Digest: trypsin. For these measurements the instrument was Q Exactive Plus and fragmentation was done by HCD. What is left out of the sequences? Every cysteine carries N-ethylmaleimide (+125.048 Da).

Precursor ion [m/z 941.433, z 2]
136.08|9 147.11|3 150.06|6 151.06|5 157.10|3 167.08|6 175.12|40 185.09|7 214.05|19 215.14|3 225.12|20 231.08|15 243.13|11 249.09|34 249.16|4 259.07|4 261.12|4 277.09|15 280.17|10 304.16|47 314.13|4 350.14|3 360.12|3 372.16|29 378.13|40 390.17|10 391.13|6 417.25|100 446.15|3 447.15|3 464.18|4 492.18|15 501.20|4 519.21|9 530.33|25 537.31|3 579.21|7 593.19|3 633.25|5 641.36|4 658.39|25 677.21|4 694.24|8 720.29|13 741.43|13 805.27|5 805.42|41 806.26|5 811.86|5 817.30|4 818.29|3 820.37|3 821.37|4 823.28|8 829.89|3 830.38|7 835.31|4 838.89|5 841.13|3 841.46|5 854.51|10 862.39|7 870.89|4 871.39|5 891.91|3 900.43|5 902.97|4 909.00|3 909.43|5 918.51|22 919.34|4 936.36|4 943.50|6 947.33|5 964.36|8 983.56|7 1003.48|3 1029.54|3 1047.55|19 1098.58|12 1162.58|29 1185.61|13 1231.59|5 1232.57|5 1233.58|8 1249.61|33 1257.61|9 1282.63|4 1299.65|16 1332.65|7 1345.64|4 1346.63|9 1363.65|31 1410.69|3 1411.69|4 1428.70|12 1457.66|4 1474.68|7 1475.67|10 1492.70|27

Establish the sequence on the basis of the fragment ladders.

For precursor m/z 941.433 and charge 2+: neutral mass 1880.851 Da.

The y-ion series, read from the C-terminus, with a start of 19.018 (water plus a proton):
y1 175.12: +156.10 = R
y2 304.16: +129.04 = E
y3 417.25: +113.09 = L/I
y4 530.33: +113.08 = L/I
y5 658.39: +128.06 = Q
y6 805.42: +147.03 = M(+15.99)
y7 918.51: +113.09 = L/I
y8 1047.55: +129.04 = E
y9 1162.58: +115.03 = D
y10 1249.61: +87.03 = S
y11 1363.65: +114.04 = N
y12 1492.70: +129.05 = E
Mass difference, last y ion to MH+: 389.16 = residues left unassigned

b ladder as read from the N-terminus, with a proton (1.007) as the base:
b2 243.13: +242.12 = maybe E + L/I, or K + N; order not shown
b3 390.17: +147.04 = M(+15.99)
b4 519.21: +129.04 = E
b5 633.25: +114.04 = N
b6 720.29: +87.04 = S
b7 835.31: +115.02 = D
b8 964.36: +129.05 = E

Combined: [242.12]M(+15.99)ENSDELM(+15.99)QLLER. These steps give only the mass of each gap. L stands for leucine or isoleucine, which have the same mass.

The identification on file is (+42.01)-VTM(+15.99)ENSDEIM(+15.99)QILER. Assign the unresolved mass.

- (+42.01)-VT: calculated 242.127, observed 242.12
Whole peptide: calculated 1880.850 Da, measured 1880.851.

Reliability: 99%
Interpreted peaks: y1 (175.12), y2 (304.16), y3 (417.25), y4 (530.33), y5 (658.39), y6 (805.42), y7 (918.51), y8 (1047.55), y9 (1162.58), y10 (1249.61), y11 (1363.65), y12 (1492.70), y13 2+ (820.37), y14 2+ (870.89), b2 (243.13), b3 (390.17), b4 (519.21), b5 (633.25), b6 (720.29), b7 (835.31), b8 (964.36), y5-NH3 (641.36), y6-CH4SO (741.43), y7-CH4SO (854.51), y8-CH4SO (983.56), y8-H2O (1029.54), y9-CH4SO (1098.58), y10-CH4SO (1185.61), y10-H2O (1231.59), y10-NH3 (1232.57), y11-CH4SO (1299.65), y11-H2O (1345.64), y11-NH3 (1346.63), y12-CH4SO (1428.70), y12-H2O (1474.68), y12-NH3 (1475.67), y13-NH3 2+ (811.86), y14-CH4SO 2+ (838.89), y14-NH3 2+ (862.39), b2-H2O (225.12), b3-H2O (372.16), b4-H2O (501.20), b7-H2O (817.30), b7-NH3 (818.29), b8-NH3 (947.33), a2 (215.14), a8 (936.36), parent-CH4SO 2+ (909.43), int. TM(+15.99)-H2O (231.08), int. TM(+15.99) (249.09), int. M(+15.99)E-H2O (259.07), int. M(+15.99)E (277.09), int. TM(+15.99)E-H2O (360.12), int. TM(+15.99)E (378.13), int. M(+15.99)EN (391.13), int. ENSD (446.15), int. TM(+15.99)EN (492.18), y14 2+ 13C (871.39), y10-NH3 13C (1233.58)